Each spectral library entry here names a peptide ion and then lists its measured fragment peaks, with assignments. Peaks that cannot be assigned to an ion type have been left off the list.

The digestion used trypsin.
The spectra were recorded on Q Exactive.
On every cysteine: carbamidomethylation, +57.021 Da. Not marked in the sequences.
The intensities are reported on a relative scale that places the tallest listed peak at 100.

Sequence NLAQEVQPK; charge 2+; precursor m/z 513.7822
101.071 (12) = Imm-Q
102.055 (3) = Imm-E
129.102 (25) = y1-H2O
130.086 (8) = y1-NH3
147.113 (10) = y1
200.102 (25) = internal-AQ
200.139 (100) = a2
211.107 (14) = b2-NH3
226.155 (10) = y2-H2O
228.134 (33) = b2
240.099 (3) = internal-QE-H2O
244.165 (50) = y2
258.108 (3) = internal-QE
282.145 (3) = b3-NH3
299.171 (8) = b3
329.145 (23) = internal-AQE
339.164 (6) = internal-QEV-H2O
354.213 (10) = y3-H2O
357.176 (12) = internal-QEV
372.225 (7) = y3
428.215 (9) = internal-AQEV
471.290 (13) = y4
556.276 (5) = b5
600.330 (5) = y5
711.374 (5) = y6-NH3
728.398 (10) = y6
799.427 (36) = y7
Confidence: 0.99

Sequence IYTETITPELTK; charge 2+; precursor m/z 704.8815
102.055 (3) = Imm-E
129.102 (18) = y1-H2O
130.086 (11) = y1-NH3
136.076 (100) = Imm-Y
147.112 (15) = y1
187.143 (7) = internal-TI-CO
197.128 (2) = internal-TI-H2O
199.108 (7) = internal-TP
203.103 (12) = internal-TE-CO
213.086 (6) = internal-TE-H2O
215.138 (8) = internal-TI
227.102 (18) = internal-PE
230.150 (1) = y2-H2O
231.097 (12) = internal-TE
237.122 (6) = internal-YT-CO
247.107 (5) = internal-YT-H2O
248.160 (11) = y2
249.159 (61) = a2
265.118 (8) = internal-YT
277.154 (23) = b2
298.175 (2) = internal-TIT-H2O
310.140 (2) = internal-TPE-H2O
314.134 (12) = internal-TET-H2O
316.185 (4) = internal-TIT
328.149 (8) = internal-TPE
332.144 (7) = internal-TET
340.186 (15) = internal-PEL
360.191 (5) = b3-H2O
361.244 (14) = y3
378.201 (3) = b3
413.239 (2) = internal-TITP
441.233 (14) = internal-ITPE
490.284 (1) = y4
569.324 (5) = y5-H2O
587.339 (68) = y5
590.281 (2) = b5-H2O
639.336 (2) = y11-H2O++
670.370 (4) = y6-H2O
688.386 (27) = y6
801.472 (10) = y7
902.513 (20) = y8
1031.548 (5) = y9
1132.612 (20) = y10
1295.673 (2) = y11
Confidence: 0.99

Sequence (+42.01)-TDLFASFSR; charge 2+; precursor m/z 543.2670
86.097 (72) = Imm-L/I
88.040 (12) = Imm-D
112.087 (1) = Imm-R-NH3
116.071 (3) = a1
120.081 (14) = Imm-F
144.066 (1) = b1
158.093 (3) = y1-NH3
175.119 (9) = y1
191.119 (2) = internal-FA-CO
201.124 (9) = internal-DL-CO
207.113 (2) = internal-SF-CO
219.113 (3) = internal-FA
229.119 (3) = internal-DL
235.108 (1) = internal-SF
241.082 (26) = b2-H2O
245.125 (7) = y2-NH3
259.093 (5) = b2
262.151 (3) = y2
288.135 (3) = internal-FAS-H2O
306.146 (2) = internal-FAS
344.183 (9) = a3
372.177 (17) = b3
392.194 (5) = y3-NH3
409.221 (4) = y3
478.241 (1) = y4-H2O
479.227 (2) = y4-NH3
496.252 (24) = y4
549.280 (6) = y5-H2O
550.261 (2) = y5-NH3
567.289 (78) = y5
696.347 (5) = y6-H2O
697.338 (2) = y6-NH3
714.359 (100) = y6
827.444 (10) = y7
942.465 (4) = y8
Confidence: 0.99

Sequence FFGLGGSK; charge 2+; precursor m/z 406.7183
120.081 (100) = Imm-F
129.102 (10) = y1-H2O
130.086 (3) = y1-NH3
143.117 (3) = internal-GL-CO
147.112 (6) = y1
171.113 (1) = internal-GL
202.083 (2) = internal-GGS
216.133 (3) = y2-H2O
228.134 (2) = internal-GLG
234.144 (6) = y2
267.148 (15) = a2
291.166 (5) = y3
295.143 (1) = b2
348.187 (14) = y4
461.268 (5) = y5
500.278 (1) = y6-H2O
518.292 (23) = y6
665.360 (9) = y7
Confidence: 0.99

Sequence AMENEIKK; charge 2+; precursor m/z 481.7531
84.045 (9) = Imm-E-H2O
84.082 (73) = Imm-K-NH3
86.097 (65) = Imm-L/I
104.053 (13) = Imm-M
129.102 (92) = y1-H2O
130.086 (48) = y1-NH3
147.113 (50) = y1
175.090 (100) = a2
203.086 (38) = b2
275.209 (36) = y2
355.125 (15) = internal-ENE-H2O
370.281 (7) = y3-H2O
371.709 (7) = y6-H2O++
373.136 (31) = internal-ENE
399.701 (35) = b7-H2O++
446.237 (13) = y7++
614.359 (13) = y5-NH3
631.377 (25) = y5
760.423 (73) = y6
891.461 (11) = y7
Confidence: 0.98